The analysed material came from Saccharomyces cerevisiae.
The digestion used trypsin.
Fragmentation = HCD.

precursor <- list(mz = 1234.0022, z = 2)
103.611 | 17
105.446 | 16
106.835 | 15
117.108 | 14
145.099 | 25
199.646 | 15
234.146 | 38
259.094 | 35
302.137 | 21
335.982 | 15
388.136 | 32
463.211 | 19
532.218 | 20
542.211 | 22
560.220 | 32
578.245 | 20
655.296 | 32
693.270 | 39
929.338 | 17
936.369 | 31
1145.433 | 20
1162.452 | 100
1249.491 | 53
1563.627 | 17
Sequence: TAEEELSSGGEQSPENEDDNDSK
How sure: 0.90
PTMs: none; Chemical formula: C95H147N27O50; Mass error: +4.4 ppm; Explained intensity: 81%; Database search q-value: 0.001; Organism: Saccharomyces cerevisiae
Peaks accounted for: 234.146 y2; 463.211 y4; 578.245 y5; 693.270 y6; 936.369 y8; 1162.452 y10; 1249.491 y11; 1563.627 y14; 302.137 b3; 560.220 b5; 1145.433 y10-NH3; 542.211 b5-H2O; 655.296 b6-H2O; 145.099 a2; 259.094 internal EE; 388.136 internal EEE